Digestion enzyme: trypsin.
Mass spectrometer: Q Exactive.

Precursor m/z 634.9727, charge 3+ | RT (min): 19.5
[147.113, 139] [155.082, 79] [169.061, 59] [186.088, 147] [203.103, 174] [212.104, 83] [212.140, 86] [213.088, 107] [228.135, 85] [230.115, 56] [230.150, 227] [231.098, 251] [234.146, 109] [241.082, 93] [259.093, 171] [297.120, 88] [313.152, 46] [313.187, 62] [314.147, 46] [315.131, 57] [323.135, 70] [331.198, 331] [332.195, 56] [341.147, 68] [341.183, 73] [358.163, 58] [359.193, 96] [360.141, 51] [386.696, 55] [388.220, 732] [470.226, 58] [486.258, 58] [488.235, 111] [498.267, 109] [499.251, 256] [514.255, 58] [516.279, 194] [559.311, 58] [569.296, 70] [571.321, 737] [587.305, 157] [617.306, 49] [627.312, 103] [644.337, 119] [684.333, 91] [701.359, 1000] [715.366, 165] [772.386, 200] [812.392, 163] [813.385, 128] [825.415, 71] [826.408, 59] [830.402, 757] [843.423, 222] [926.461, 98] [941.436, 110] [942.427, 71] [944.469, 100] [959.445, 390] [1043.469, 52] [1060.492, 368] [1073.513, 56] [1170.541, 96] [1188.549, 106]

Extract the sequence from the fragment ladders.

Given a precursor m/z of 634.9727 and a charge of 3+, the neutral mass equals 1901.896 Da.

y ladder, starting at 19.018 for water plus a proton, read from the C-terminus:
y1 147.113: +128.095 = K
y2 234.146: +87.033 = S
y3 331.198: +97.052 = P
y4 388.220: +57.022 = G
y5 516.279: +128.059 = Q
y6 644.337: +128.058 = Q
y7 701.359: +57.022 = G
y8 830.402: +129.043 = E
y9 959.445: +129.043 = E
y10 1060.492: +101.047 = T
y? 1188.549: +128.057 = possibly Q, or A + G
Last y ion to whole peptide (MH+): 714.35 = a gap of unknown composition

From the N-terminus, the b series, with one proton (1.007) as its origin:
b2 230.150: +229.143 = possibly K + T
b3 359.193: +129.043 = E
b4 488.235: +129.042 = E
b5 587.305: +99.070 = V
b6 715.366: +128.061 = Q
b7 772.386: +57.020 = G
b8 843.423: +71.037 = A
b9 944.469: +101.046 = T
b10 1073.513: +129.044 = E

Result: [gap 229.143]EEVQGATEEGQQGPSK, incomplete where a mass is shown.

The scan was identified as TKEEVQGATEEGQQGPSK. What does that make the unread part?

- TK: calculated 229.143, observed 229.143
Whole peptide: calculated 1901.897 Da, measured 1901.896.

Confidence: confident
Annotated peaks: 147.113: y1, 234.146: y2, 331.198: y3, 388.220: y4, 516.279: y5, 644.337: y6, 701.359: y7, 830.402: y8, 959.445: y9, 1060.492: y10, 1188.549: y12, 230.150: b2, 359.193: b3, 488.235: b4, 587.305: b5, 715.366: b6, 772.386: b7, 386.696: b7(2+), 843.423: b8, 944.469: b9, 1073.513: b10, 313.187: y3-H2O, 498.267: y5-H2O, 499.251: y5-NH3, 627.312: y6-NH3, 684.333: y7-NH3, 812.392: y8-H2O, 941.436: y9-H2O, 942.427: y9-NH3, 1043.469: y10-NH3, 1170.541: y12-H2O, 212.140: b2-H2O, 341.183: b3-H2O, 470.226: b4-H2O, 569.296: b5-H2O, 825.415: b8-H2O, 926.461: b9-H2O, 559.311: a5, 155.082: internal GP, 186.088: internal QG, 203.103: internal TE-CO, 212.104: internal GAT-H2O, 213.088: internal TE-H2O, 228.135: internal VQ, 230.115: internal GAT, 231.098: internal TE, 241.082: internal EE-H2O, 259.093: internal EE, 297.120: internal EGQ-H2O, 314.147: internal GQQ, 315.131: internal EGQ, 358.163: internal EEV, 360.141: internal TEE, 486.258: internal KEEV